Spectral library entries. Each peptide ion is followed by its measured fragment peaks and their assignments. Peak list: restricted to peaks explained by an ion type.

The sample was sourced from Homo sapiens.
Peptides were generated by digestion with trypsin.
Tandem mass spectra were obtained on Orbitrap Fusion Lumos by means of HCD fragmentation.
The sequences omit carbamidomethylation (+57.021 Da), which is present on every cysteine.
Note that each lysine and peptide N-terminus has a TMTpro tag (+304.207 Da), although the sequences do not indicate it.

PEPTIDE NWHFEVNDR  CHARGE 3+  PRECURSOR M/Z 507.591
110.072 (56) immonium H
120.081 (9) immonium F
157.109 (1) y(1)-H2O
158.093 (4) y(1)-NH3
159.092 (16) immonium W
175.119 (38) y(1)
230.077 (2) internal ND
249.124 (4) internal FE-CO
257.140 (4) internal HF-CO
273.120 (4) y(2)-NH3
277.119 (8) internal FE
285.135 (4) internal HF
290.146 (3) y(2)
296.151 (3) internal WH-CO
305.215 (3) tag ion
324.146 (3) internal WH
329.146 (2) internal VND
371.702 (18) b(3)²⁺
376.187 (1) internal FEV
387.163 (9) y(3)-NH3
391.263 (4) a(1)
396.167 (2) internal HFE-H2O
404.189 (7) y(3)
414.177 (1) internal HFE
419.258 (47) b(1)
445.236 (5) b(4)²⁺
449.712 (1) y(7)-H2O²⁺
458.718 (10) y(7)²⁺
486.231 (3) y(4)-NH3
503.258 (28) y(4)
509.757 (10) b(5)²⁺
513.245 (2) internal HFEV
543.244 (3) y(8)-NH3²⁺
551.757 (2) y(8)²⁺
559.288 (2) b(6)²⁺
577.342 (25) a(2)
605.337 (36) b(2)
614.289 (7) y(5)-H2O
632.300 (45) y(5)
714.401 (3) a(3)
742.396 (6) b(3)
761.356 (2) y(6)-H2O
762.342 (3) y(6)-NH3
779.368 (100) y(6)
899.402 (2) y(7)-NH3
916.427 (23) y(7)
1102.505 (7) y(8)
P(correct): 0.99

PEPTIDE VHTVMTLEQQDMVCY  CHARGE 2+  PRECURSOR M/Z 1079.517
305.214 (8) tag ion
324.101 (13) y(2)-H2O
342.112 (28) y(2)
372.151 (8) internal QQD
375.133 (9) internal QDM
376.287 (7) a(1)
404.283 (20) b(1)
534.814 (16) b(7)-H2O²⁺
541.342 (19) b(2)
543.819 (10) b(7)²⁺
608.341 (31) b(8)²⁺
642.391 (10) b(3)
672.369 (31) b(9)²⁺
723.448 (12) b(4)-H2O
736.398 (12) b(10)²⁺
741.458 (32) b(4)
784.907 (7) b(11)-H2O²⁺
785.401 (24) b(11)-NH3²⁺
793.912 (100) b(11)²⁺
872.499 (33) b(5)
955.534 (14) b(6)-H2O
973.546 (24) b(6)
1068.621 (15) b(7)-H2O
1086.630 (25) b(7)
1215.670 (32) b(8)
1343.732 (10) b(9)
1586.814 (19) b(11)
P(correct): 0.99